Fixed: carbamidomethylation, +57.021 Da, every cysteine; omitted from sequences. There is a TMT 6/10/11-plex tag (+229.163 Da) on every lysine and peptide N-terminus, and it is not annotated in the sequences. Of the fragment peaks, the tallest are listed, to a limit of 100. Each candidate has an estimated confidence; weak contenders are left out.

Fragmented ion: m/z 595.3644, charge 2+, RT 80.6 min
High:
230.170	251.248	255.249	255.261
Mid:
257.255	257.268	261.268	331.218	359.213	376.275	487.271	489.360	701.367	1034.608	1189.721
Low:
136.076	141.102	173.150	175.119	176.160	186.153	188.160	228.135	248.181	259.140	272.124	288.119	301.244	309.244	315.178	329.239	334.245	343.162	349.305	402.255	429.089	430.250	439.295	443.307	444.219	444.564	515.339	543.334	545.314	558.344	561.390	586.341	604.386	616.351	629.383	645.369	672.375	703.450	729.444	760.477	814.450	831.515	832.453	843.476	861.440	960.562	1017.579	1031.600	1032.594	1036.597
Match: EAGVDLK (firm)
PTMs: only the fixed ones; Calculated mass: 1188.7120 Da; Matched intensity: 34%; Cleavages seen: 6 of 6; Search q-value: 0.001; Protein match: Sulfurtransferase (A0A3Q2FFJ3); Location: 233-239; Organism: Cyprinodon variegatus; Neutral mass: 1188.714 Da
Interpreted peaks: [(228.135, "int. AGV"), (230.170, "tag ion"), (272.124, "int. GVD"), (331.218, "a1"), (343.162, "int. AGVD"), (359.213, "b1"), (376.275, "y1"), (402.255, "a2"), (430.250, "b2"), (487.271, "b3"), (489.360, "y2"), (558.344, "a4"), (586.341, "b4"), (604.386, "y3"), (701.367, "b5"), (703.450, "y4"), (760.477, "y5"), (814.450, "b6"), (831.515, "y6"), (1189.721, "precursor")]

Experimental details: Origin (species): Cyprinodon variegatus. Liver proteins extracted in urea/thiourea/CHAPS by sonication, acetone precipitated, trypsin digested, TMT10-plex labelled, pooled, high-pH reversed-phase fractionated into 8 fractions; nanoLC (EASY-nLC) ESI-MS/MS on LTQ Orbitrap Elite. Recorded for this sample: run type: fraction series; material: liver; sex: male; TMT mix: 5 ethinyl estradiol 100 ng/L pools and 5 solvent control (DMSO) pools; time: 7 days exposure. Digestion: trypsin. MS used: LTQ Orbitrap Elite.